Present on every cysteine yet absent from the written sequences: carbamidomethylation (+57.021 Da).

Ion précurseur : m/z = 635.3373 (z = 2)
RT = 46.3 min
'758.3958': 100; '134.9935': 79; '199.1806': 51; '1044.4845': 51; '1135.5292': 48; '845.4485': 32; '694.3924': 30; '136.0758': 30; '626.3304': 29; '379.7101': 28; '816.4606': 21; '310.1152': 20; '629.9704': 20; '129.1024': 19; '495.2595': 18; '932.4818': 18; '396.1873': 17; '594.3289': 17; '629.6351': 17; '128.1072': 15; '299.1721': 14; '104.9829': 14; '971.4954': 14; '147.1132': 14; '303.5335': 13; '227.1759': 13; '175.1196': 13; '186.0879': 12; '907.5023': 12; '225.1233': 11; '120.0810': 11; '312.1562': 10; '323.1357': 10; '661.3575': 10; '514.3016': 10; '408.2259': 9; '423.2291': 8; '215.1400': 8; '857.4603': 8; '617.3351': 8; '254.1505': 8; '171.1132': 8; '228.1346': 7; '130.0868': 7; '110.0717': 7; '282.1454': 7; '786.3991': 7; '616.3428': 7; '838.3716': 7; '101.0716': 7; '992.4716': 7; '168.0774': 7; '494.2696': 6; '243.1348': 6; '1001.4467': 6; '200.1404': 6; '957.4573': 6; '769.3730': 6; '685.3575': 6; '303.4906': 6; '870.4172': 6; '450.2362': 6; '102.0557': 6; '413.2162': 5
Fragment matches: 101.0716: a1, 102.0557: immonium E, 168.0774: b2-H2O, 175.1196: y1, 186.0879: b2, 282.1454: b3-NH3, 299.1721: b3, 396.1873: b4-NH3, 413.2162: b4, 494.2696: b5-H2O, 495.2595: b5-NH3, 514.3016: y4, 626.3304: precursor-H2O(2+), 694.3924: y6-CH4SO, 758.3958: y6, 857.4603: y7, 907.5023: y8-CH4SO, 971.4954: y8
First choice: QGINVPM[Oxidation]PLER
Estimated confidence: 0.99
Modified residues: oxidation on M7
Monoisotopic mass: 1268.6547 Da
Matched intensity: 30%
Backbone bonds with an ion: 6 of 10
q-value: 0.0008
From protein: ATP synthase subunit alpha (atpA, A0ABT6TVB1)
Residues whose order the peaks leave open: Q1-G2, P6-M7, P8-E10

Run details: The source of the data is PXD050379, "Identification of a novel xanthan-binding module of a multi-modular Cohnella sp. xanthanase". This sample is of Cohnella sp. origin. The sample: strain: 56 VKM B-36720; genome: JAZDQE000000000; material: culture supernatant (secretome); extract: in-gel tryptic digest. The sample was digested using trypsin. Data were collected with HCD fragmentation on Q Exactive HF.